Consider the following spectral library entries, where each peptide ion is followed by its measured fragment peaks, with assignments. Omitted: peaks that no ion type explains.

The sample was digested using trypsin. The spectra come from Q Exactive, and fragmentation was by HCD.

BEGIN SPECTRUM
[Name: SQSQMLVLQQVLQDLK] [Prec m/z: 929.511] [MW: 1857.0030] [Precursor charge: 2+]
129.102,0.154 = y1-H2O+
147.113,0.172 = y1+
213.159,0.109 = int LV
216.098,0.605 = b2+
260.197,0.184 = y2+
303.130,0.128 = b3+
347.138,0.201 = int SQM
375.224,0.232 = y3+
413.177,0.150 = b4-H2O+
431.188,0.191 = b4+
460.222,0.155 = int SQML
503.282,0.246 = y4+
562.227,0.254 = b5+
616.366,0.341 = y5+
657.297,0.164 = b6-H2O+
658.286,0.126 = b6-NH3+
675.312,0.199 = b6+
715.441,0.198 = y6+
756.370,0.131 = b7-H2O+
757.355,0.100 = b7-NH3+
774.381,0.154 = b7+
843.497,0.224 = y7+
954.530,0.201 = y8-NH3+
971.553,0.378 = y8+
1084.636,1.000 = y9+
1183.706,0.663 = y10+
1296.790,0.439 = y11+
1427.830,0.280 = y12+
1642.922,0.150 = y14+
END SPECTRUM
Estimated confidence: 99%

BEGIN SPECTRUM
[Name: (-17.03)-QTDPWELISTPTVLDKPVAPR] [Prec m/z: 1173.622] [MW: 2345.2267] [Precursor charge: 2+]
175.119,0.070 = y1+
256.145,0.056 = int PW-CO
272.171,0.140 = y2+
284.140,0.090 = int PW
343.207,0.084 = y3+
413.181,0.408 = int PWE
425.166,0.169 = b4+
526.266,0.191 = int PWEL
528.206,0.038 = int DPWE
539.331,0.353 = y5+
583.250,0.345 = a5+
596.854,0.047 = y11++
611.245,0.551 = b5+
639.349,0.056 = int PWELI
647.376,0.034 = y12++
654.382,0.062 = int PTVLDK
667.424,0.448 = y6+
690.895,0.077 = y13++
712.296,0.033 = a6+
722.275,0.026 = b6-H2O+
726.379,0.028 = int PWELIS
740.287,1.000 = b6+
747.440,0.076 = y14++
782.452,0.098 = y7+
803.976,0.110 = y15++
835.360,0.046 = b7-H2O+
853.371,0.680 = b7+
868.503,0.043 = y16++
895.536,0.125 = y8+
966.455,0.271 = b8+
1010.068,0.315 = y18++
1035.485,0.028 = b9-H2O+
1053.490,0.038 = b9+
1136.526,0.062 = b10-H2O+
1164.619,0.070 = parent-H2O++
1192.704,0.995 = y11+
1293.754,0.292 = y12+
1380.784,0.869 = y13+
1451.707,0.029 = b13+
1452.704,0.030 = b13+ M+1
1493.866,0.387 = y14+
1606.953,0.215 = y15+
1735.999,0.067 = y16+
END SPECTRUM
Estimated confidence: 99%

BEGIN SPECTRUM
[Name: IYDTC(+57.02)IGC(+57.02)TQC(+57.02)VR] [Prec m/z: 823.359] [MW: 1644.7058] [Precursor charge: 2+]
133.043,0.032 = immonium C(cam)
136.075,0.176 = immonium Y
175.119,0.107 = y1+
217.082,0.057 = int DT
246.127,0.031 = int C(+57.02)I-CO
249.159,0.341 = a2+
262.085,0.061 = int TC(+57.02)
274.122,0.028 = int C(+57.02)I
274.187,0.030 = y2+
277.154,0.164 = b2+
279.098,0.038 = int YD
359.100,0.047 = int DTC(+57.02)-H2O
362.134,0.028 = int YDT-H2O
375.167,0.035 = int TC(+57.02)I
377.112,0.059 = int DTC(+57.02)
380.145,0.056 = int YDT
392.181,0.127 = b3+
434.218,0.092 = y3+
465.232,0.014 = a4+
475.215,0.024 = b4-H2O+
490.194,0.050 = int DTC(+57.02)I
493.228,0.070 = b4+
540.175,0.037 = int YDTC(+57.02)
545.248,0.017 = y4-NH3+
577.248,0.030 = y9++
618.766,0.014 = y10-H2O++
625.264,0.039 = a5+
627.771,0.022 = y10++
635.246,0.035 = b5-H2O+
653.258,0.102 = b5+
663.323,0.144 = y5+
676.282,0.020 = y11-H2O++
748.330,0.024 = b6-H2O+
757.810,0.028 = y12-H2O++
766.339,0.029 = b6+
766.821,0.017 = y12++
805.350,0.016 = b7-H2O+
814.354,0.021 = parent-H2O++
814.851,0.023 = parent-NH3++
863.352,0.027 = y7-NH3+
880.375,1.000 = y7+
993.458,0.352 = y8+
1153.488,0.241 = y9+
1254.536,0.165 = y10+
1351.564,0.028 = y11-H2O+
1369.563,0.294 = y11+
1532.629,0.029 = y12+
END SPECTRUM
Estimated confidence: 99%

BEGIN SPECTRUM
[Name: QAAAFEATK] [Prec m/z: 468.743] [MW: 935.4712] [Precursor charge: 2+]
74.061,0.232 = immonium T
84.045,0.192 = immonium E-H2O
84.081,0.383 = immonium K-NH3
101.071,0.148 = a1+
102.055,0.077 = immonium E
120.081,0.163 = immonium F
129.102,0.566 = y1-H2O+
130.086,0.139 = y1-NH3+
147.113,0.323 = y1+
172.107,0.124 = a2+
182.093,0.102 = b2-H2O+
183.077,0.085 = b2-NH3+
200.103,0.090 = b2+
230.150,0.087 = y2-H2O+
248.160,0.173 = y2+
254.113,0.201 = b3-NH3+
319.197,0.146 = y3+
325.152,0.121 = b4-NH3+
448.239,0.208 = y4+
459.737,1.000 = parent-H2O++
595.307,0.427 = y5+
600.280,0.066 = b6-H2O+
666.348,0.235 = y6+
671.316,0.075 = b7-H2O+
737.382,0.201 = y7+
END SPECTRUM
Estimated confidence: 99%